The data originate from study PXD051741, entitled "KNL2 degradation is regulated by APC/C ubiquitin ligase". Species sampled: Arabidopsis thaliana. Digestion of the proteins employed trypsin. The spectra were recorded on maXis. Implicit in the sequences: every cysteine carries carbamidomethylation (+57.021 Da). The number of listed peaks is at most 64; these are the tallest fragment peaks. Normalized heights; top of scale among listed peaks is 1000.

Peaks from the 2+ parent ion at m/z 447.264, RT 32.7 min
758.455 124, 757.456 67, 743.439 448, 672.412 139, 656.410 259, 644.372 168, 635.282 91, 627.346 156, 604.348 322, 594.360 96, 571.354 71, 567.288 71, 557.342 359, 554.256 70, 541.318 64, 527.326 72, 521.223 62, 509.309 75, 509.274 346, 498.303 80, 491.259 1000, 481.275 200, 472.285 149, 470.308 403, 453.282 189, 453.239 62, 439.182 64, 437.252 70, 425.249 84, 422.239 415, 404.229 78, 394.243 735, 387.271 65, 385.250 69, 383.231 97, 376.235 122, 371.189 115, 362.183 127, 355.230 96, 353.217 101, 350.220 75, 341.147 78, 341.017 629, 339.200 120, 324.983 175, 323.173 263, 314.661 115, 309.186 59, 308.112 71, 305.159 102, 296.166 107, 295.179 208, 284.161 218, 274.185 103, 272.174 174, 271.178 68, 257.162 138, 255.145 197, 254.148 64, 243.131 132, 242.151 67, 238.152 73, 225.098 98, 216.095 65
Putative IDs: no peptide assigned
Precursor neutral mass: 892.513 Da